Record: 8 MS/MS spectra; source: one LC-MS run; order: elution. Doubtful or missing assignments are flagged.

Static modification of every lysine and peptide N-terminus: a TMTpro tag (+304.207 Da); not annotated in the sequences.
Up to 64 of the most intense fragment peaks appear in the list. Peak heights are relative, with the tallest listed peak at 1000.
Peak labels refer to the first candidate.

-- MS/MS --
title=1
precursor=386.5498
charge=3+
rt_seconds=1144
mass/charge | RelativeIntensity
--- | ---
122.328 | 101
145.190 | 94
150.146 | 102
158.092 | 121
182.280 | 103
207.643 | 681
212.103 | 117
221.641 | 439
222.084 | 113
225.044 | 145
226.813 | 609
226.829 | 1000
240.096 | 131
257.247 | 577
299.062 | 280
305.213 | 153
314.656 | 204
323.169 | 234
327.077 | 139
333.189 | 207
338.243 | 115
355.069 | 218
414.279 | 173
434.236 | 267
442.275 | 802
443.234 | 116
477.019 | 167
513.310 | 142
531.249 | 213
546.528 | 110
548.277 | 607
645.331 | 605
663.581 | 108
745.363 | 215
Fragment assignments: 333.189 y3, 434.236 y4, 548.277 y5, 645.331 y6, 323.169 y6 2+, 442.275 b1, 221.641 b1 2+, 513.310 b2, 158.092 y1-NH3, 531.249 y5-NH3, 314.656 y6-NH3 2+, 414.279 a1, 212.103 int(PN), 305.213 tag ion
Top candidate: HAPNTGTR
Chance of being right: 0.85
PTMs: only the fixed ones | Chemical formula: C42[13C]7H81N15[15N]2O15 | Monoisotopic mass: 1156.6274 Da | Matched intensity: 46% | Neutral mass: 1156.628 Da | Order not fixed by the main ion series: G6-R8

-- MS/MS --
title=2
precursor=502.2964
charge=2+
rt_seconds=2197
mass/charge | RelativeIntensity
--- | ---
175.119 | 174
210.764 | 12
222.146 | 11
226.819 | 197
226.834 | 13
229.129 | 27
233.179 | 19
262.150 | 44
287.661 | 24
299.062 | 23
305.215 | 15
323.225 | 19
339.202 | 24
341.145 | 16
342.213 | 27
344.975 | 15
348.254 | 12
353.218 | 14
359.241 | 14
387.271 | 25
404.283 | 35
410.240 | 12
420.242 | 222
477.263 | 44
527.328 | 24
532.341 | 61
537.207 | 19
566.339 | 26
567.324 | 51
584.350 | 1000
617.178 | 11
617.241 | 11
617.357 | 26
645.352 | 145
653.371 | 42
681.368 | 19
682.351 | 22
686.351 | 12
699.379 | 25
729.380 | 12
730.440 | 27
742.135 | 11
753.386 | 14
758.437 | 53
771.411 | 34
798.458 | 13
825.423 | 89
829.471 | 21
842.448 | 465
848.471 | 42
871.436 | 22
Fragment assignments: none made
Top candidate: none found
Neutral mass: 1002.578 Da

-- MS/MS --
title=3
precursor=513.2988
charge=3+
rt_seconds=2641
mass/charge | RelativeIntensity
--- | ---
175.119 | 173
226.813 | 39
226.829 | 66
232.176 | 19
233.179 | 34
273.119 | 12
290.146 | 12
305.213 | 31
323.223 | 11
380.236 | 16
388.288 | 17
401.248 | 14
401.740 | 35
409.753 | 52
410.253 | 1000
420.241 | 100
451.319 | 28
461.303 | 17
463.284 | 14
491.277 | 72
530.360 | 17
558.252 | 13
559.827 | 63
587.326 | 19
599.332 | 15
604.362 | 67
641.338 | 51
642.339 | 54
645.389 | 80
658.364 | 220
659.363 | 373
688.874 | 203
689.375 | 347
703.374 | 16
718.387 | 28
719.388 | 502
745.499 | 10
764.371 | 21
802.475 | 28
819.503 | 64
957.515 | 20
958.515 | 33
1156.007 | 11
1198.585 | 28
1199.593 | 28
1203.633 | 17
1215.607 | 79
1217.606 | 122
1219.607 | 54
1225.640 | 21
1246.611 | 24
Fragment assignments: 175.119 y1, 290.146 y2, 819.503 y4, 410.253 y4 2+, 559.827 y7 2+, 420.241 b1, 491.277 b2, 604.362 b3, 719.388 b4, 273.119 y2-NH3, 802.475 y4-NH3, 401.248 y4-H2O 2+, 401.740 y4-NH3 2+, 463.284 a2, 530.360 int(PK), 645.389 int(DPK), 305.213 tag ion
Top candidate: DALDPKDR
Chance of being right: 0.90
PTMs: only the fixed ones | Chemical formula: C54[13C]14H114N14[15N]4O21 | Monoisotopic mass: 1536.8757 Da | Matched intensity: 52% | Neutral mass: 1536.875 Da | Order not fixed by the main ion series: P5-K6

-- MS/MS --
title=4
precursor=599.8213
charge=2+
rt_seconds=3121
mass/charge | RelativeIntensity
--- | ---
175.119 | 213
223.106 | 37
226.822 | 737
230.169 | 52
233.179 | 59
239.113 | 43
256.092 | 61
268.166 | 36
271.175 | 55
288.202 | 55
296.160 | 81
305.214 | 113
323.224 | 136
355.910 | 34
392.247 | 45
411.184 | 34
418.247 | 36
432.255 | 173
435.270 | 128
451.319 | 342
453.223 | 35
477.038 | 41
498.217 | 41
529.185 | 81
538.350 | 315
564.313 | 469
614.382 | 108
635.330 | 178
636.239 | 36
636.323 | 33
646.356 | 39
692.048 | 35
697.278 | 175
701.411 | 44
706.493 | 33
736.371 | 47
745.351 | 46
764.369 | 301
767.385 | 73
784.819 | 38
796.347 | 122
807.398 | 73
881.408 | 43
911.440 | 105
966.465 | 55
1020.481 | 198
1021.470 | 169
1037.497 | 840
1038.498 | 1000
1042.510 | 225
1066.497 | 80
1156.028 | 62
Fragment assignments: 175.119 y1, 288.202 y2, 435.270 y3, 564.313 y4, 807.398 y7, 392.247 b1, 635.330 b4, 764.369 b5, 911.440 b6, 271.175 y2-NH3, 418.247 y3-NH3, 305.214 tag ion
Top candidate: SAGDEFLR
Chance of being right: 0.95
PTMs: only the fixed ones | Chemical formula: C46[13C]7H84N12[15N]2O17 | Monoisotopic mass: 1197.6314 Da | Matched intensity: 23% | Neutral mass: 1197.628 Da | Order not fixed by the main ion series: A2-D4

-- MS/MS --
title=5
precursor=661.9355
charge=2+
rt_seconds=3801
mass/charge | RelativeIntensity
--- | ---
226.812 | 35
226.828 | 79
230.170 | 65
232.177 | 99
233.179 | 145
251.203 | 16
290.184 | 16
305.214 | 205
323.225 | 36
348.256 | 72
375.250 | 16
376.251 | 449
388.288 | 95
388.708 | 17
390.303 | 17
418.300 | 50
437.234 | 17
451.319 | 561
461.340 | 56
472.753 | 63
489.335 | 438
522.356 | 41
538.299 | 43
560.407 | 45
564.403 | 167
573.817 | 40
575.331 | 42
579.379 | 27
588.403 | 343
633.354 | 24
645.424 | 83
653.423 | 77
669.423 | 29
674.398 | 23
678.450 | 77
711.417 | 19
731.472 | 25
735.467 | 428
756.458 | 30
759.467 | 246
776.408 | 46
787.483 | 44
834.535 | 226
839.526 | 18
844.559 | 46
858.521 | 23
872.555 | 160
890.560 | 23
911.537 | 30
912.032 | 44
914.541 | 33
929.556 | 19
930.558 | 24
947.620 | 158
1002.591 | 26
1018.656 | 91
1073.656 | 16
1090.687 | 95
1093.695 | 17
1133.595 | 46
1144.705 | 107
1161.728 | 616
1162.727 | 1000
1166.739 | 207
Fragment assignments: 451.319 y1, 564.403 y2, 678.450 y3, 735.467 y4, 834.535 y5, 947.620 y6, 376.251 b1, 489.335 b2, 588.403 b3, 645.424 b4, 759.467 b5, 872.555 b6, 348.256 a1, 461.340 a2, 560.407 a3, 731.472 a5, 844.559 a6, 653.423 precursor-NH3 2+, 305.214 tag ion
Top candidate: ALVGNLK
Chance of being right: 0.90
PTMs: only the fixed ones | Chemical formula: C48[13C]14H109N11[15N]4O15 | Monoisotopic mass: 1321.8579 Da | Matched intensity: 52% | Neutral mass: 1321.856 Da | Order not fixed by the main ion series: none

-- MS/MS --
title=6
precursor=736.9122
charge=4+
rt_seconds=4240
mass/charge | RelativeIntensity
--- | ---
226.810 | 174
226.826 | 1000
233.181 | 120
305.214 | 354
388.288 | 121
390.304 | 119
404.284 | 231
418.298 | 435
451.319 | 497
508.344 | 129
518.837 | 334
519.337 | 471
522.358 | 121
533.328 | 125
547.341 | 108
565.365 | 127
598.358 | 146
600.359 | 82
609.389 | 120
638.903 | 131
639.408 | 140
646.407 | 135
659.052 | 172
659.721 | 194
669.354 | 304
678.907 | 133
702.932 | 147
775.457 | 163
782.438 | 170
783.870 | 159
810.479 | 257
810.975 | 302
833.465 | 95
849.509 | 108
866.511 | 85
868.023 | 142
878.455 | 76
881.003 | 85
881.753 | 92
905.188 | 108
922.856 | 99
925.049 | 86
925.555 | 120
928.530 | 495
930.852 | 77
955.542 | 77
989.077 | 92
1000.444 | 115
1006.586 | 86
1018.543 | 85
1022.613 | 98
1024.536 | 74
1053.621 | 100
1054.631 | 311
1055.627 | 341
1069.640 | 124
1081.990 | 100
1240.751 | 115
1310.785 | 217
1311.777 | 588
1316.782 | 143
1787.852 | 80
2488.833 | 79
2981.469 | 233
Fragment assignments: 451.319 y1, 508.344 y2, 609.389 y3, 678.907 y7 2+, 849.509 y10 2+, 600.359 y11 3+, 533.328 b2, 646.407 b3, 775.457 b4, 1018.543 b6, 955.542 y12-NH3 2+, 305.214 tag ion
Top candidate: DLIENEQTLDLKADETGK
Chance of being right: 0.90
PTMs: only the fixed ones | Chemical formula: C109[13C]21H217N25[15N]6O44 | Monoisotopic mass: 2943.6222 Da | Matched intensity: 17% | Neutral mass: 2943.620 Da | Order not fixed by the main ion series: D1-L2, N5-E6, L9-L11, K12-E15

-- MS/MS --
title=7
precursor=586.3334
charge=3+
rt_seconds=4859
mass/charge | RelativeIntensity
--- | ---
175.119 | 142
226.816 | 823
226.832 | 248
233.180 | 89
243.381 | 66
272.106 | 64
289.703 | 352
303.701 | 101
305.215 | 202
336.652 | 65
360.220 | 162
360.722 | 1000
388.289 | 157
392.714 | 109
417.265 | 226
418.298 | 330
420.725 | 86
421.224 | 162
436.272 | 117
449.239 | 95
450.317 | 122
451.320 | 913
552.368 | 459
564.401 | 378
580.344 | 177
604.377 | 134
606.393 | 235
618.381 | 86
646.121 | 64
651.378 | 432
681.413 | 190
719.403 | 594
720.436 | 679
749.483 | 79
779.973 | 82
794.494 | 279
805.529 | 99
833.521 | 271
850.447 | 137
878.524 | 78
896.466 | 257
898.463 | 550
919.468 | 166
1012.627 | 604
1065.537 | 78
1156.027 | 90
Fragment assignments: 451.320 y1, 564.401 y2, 749.483 y4, 418.298 b1, 604.377 b2, 719.403 b3, 850.447 b4, 1065.537 b7, 919.468 b5-H2O, 305.215 tag ion
Top candidate: LWDMSAGQLK
Chance of being right: 0.95
PTMs: only the fixed ones | Chemical formula: C67[13C]14H131N15[15N]4O21S | Monoisotopic mass: 1755.9839 Da | Matched intensity: 25% | Neutral mass: 1755.978 Da | Order not fixed by the main ion series: S5-A6

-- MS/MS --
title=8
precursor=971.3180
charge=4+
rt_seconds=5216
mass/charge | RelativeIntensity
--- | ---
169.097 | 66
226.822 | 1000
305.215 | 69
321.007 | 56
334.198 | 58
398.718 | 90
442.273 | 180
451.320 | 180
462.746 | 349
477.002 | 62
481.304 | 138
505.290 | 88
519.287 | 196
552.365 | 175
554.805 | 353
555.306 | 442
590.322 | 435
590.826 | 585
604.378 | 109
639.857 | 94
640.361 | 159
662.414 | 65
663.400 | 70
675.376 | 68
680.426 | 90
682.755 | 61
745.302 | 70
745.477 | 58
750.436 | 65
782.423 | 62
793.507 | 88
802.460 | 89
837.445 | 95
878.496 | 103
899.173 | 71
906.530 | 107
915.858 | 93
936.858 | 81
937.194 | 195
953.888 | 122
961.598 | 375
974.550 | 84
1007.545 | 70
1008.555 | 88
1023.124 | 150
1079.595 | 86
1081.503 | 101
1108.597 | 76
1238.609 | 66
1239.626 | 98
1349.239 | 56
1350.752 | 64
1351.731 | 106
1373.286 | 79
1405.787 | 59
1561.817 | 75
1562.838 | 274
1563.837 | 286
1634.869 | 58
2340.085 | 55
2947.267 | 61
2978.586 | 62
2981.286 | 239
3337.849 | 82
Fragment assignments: 451.320 y1, 552.365 y2, 680.426 y3, 793.507 y4, 961.598 y6, 481.304 y6 2+, 604.378 b5 2+, 750.436 b7 2+, 1023.124 b9 2+, 899.173 b15 3+, 936.858 b16 3+, 974.550 b17 3+, 662.414 y3-H2O, 663.400 y3-NH3, 305.215 tag ion, 937.194 b16 3+ isotope
Top candidate: ELKLDYELKPM(+15.99)DFSGIIPALQTK
Chance of being right: 0.90
PTMs: oxidation on M11 | Chemical formula: C154[13C]28H297N31[15N]8O49S | Monoisotopic mass: 3881.2370 Da | Matched intensity: 22% | Neutral mass: 3881.243 Da | Order not fixed by the main ion series: E1-D5, Y6-E7, L8-K9, P10-G15, P18-A19

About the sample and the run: Digestion protease: trypsin. MS instrument: Orbitrap Fusion Lumos.